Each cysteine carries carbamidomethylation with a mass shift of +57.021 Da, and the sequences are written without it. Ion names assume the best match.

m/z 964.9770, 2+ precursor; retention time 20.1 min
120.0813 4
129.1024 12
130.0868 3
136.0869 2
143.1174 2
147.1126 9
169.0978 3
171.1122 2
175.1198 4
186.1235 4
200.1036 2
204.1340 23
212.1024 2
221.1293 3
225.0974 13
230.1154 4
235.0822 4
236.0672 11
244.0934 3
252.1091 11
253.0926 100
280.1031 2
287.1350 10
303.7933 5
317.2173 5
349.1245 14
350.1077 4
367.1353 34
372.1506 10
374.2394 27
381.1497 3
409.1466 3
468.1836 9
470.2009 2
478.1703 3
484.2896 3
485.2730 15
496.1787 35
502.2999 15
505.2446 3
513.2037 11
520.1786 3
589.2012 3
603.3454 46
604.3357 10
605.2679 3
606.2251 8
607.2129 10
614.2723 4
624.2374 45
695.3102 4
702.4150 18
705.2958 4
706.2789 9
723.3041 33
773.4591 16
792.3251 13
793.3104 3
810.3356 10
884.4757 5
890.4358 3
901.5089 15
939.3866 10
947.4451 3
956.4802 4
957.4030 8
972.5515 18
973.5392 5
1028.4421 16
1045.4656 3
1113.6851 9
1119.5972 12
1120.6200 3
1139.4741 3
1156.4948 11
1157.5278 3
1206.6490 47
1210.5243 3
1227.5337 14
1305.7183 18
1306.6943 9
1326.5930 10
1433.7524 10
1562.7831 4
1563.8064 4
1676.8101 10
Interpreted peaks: 147.1126 (y1), 204.1340 (y2), 317.2173 (y3), 374.2394 (y4), 502.2999 (y5), 603.3454 (y6), 702.4150 (y7), 773.4591 (y8), 901.5089 (y9), 972.5515 (y10), 1206.6490 (y12), 1305.7183 (y13), 253.0926 (b2), 367.1353 (b3), 496.1787 (b4), 624.2374 (b5), 723.3041 (b6), 810.3356 (b7), 957.4030 (b8), 1028.4421 (b9), 1156.4948 (b10), 1227.5337 (b11), 614.2723 (b11^2+), 1326.5930 (b12), 129.1024 (y1-H2O), 130.0868 (y1-NH3), 186.1235 (y2-H2O), 485.2730 (y5-NH3), 884.4757 (y9-NH3), 235.0822 (b2-H2O), 349.1245 (b3-H2O), 350.1077 (b3-NH3), 478.1703 (b4-H2O), 606.2251 (b5-H2O), 607.2129 (b5-NH3), 705.2958 (b6-H2O), 706.2789 (b6-NH3), 792.3251 (b7-H2O), 793.3104 (b7-NH3), 939.3866 (b8-H2O), 1139.4741 (b10-NH3), 1210.5243 (b11-NH3), 605.2679 (b11-H2O^2+), 225.0974 (a2), 468.1836 (a4), 695.3102 (a6), 143.1174 (int(AV-CO)), 171.1122 (int(AV)), 200.1036 (int(AQ)), 212.1024 (int(TQ-H2O)), 230.1154 (int(TQ)), 244.0934 (int(NE)), 252.1091 (int(HN)), 287.1350 (int(TQG)), 372.1506 (int(NEQ)), 381.1497 (int(HNE)), 120.0813 (imm(F))
Hits: {"DHNEQVSFAQAVTQGLGK": "99%"}
PTMs: none
Theoretical neutral mass: 1927.9388 Da
Error: +0.3 ppm
Species: Escherichia coli
Precursor neutral mass: 1927.939 Da
Stretches of unproven order: D1-H2

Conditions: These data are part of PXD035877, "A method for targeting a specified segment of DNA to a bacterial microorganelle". This one is from Escherichia coli. Conditions of this sample: strain: JW0336 (Keio collection, lacI deletion); material: affinity-purified Pdu microcompartments; treatment: L-arabinose induction; dose: 0.4% L-arabinose; time: 1 h induction; medium: M9 minimal medium with 0.2% glucose; extract: SDS-PAGE gel band tryptic digest; method: nanoLC C18, solariX XR FT-ICR, HCD MS/MS. Digestion was done with trypsin. The experiment used HCD for fragmentation.